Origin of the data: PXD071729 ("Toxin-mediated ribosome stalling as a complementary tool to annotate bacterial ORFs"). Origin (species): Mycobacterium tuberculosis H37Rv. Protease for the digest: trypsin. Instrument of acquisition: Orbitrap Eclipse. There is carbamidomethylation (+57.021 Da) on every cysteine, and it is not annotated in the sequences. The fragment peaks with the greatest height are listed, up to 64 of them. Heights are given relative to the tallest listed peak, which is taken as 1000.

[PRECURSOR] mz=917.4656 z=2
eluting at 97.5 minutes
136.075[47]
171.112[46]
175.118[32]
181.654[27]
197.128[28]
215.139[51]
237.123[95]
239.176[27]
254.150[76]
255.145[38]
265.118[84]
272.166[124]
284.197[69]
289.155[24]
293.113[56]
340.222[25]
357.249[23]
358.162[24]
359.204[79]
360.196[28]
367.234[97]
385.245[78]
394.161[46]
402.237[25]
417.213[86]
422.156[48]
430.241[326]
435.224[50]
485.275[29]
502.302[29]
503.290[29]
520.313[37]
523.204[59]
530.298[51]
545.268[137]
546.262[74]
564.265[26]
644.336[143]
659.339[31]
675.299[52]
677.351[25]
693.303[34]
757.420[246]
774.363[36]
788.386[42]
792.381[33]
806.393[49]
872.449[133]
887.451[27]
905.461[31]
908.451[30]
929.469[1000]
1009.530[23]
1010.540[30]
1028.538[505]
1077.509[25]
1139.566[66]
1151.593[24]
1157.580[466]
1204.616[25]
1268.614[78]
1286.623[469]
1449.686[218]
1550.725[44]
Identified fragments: 175.118 is y1 +R; 359.204 is y3 +SP; 430.241 is y4 +A; 545.268 is y5 +D; 644.336 is y6 +V; 757.420 is y7 +I; 872.449 is y8 +D; 929.469 is y9 +G; 1028.538 is y10 +V; 1157.580 is y11 +E; 1286.623 is y12 +E; 1449.686 is y13 +Y; 1550.725 is y14 +T; 171.112 is b2 +LG; 284.197 is b3 +L; 385.245 is b4 +T; 677.351 is b6 +YE; 806.393 is b7 +E; 905.461 is b8 +V; 1077.509 is b10 +GD; 255.145 is y2-NH3; 1139.566 is y11-H2O; 1268.614 is y12-H2O; 367.234 is b4-H2O; 530.298 is b5-H2O; 659.339 is b6-H2O; 788.386 is b7-H2O; 887.451 is b8-H2O; 357.249 is a4; 197.128 is internal-LT-H2O; 215.139 is internal-LT; 237.123 is internal-TY-CO; 265.118 is internal-TY; 293.113 is internal-YE; 358.162 is internal-EEV; 394.161 is internal-TYE; 422.156 is internal-YEE; 435.224 is internal-GLTY; 523.204 is internal-TYEE; 136.075 is Imm-Y
Shortlist: {"LGLTYEEVGDIVDASPR": "99%"}
PTMs: none; Share of listed intensity explained: 84%; Species: Mycobacterium tuberculosis; Measured neutral mass: 1832.917 Da